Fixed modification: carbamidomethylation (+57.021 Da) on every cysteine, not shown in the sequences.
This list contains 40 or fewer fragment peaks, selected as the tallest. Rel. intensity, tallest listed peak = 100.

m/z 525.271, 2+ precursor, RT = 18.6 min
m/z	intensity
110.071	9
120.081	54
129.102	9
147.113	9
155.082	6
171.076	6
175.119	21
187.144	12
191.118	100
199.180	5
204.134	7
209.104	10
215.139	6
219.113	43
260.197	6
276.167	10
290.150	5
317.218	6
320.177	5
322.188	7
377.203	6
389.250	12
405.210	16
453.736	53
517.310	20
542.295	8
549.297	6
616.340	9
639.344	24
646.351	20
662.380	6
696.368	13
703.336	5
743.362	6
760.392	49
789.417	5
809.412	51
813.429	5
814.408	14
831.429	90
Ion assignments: y1+ 175.119, y2+ 276.167, y3+ 389.250, y4+ 517.310, y5+ 646.351, y6+ 760.392, y7+ 831.429, b2+ 219.113, b3+ 290.150, y6-NH3+ 743.362, y7-NH3+ 814.408, a2+ 191.118, int(LT-CO) 187.144, int(LT) 215.139, imm F 120.081
Best candidate: AFANEQLTR (99%)
Modified residues: none | Molecular formula: C45H72N14O15 | Monoisotopic mass: 1048.5302 Da | Share of listed intensity explained: 61% | Backbone bonds with an ion: 7 of 8 | Protein match: MICOS complex subunit MIC19 (CHCHD3, Q5E9D3) | Neutral mass: 1048.527 Da | Order not fixed by the main ion series: A1-F2

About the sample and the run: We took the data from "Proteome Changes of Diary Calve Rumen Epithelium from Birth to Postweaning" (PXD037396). This sample is of Bos taurus origin. Sample conditions: strain: Holstein; material: rumen epithelium. The enzyme used for digestion was trypsin. Precursors were fragmented using HCD; instrument: Q Exactive HF.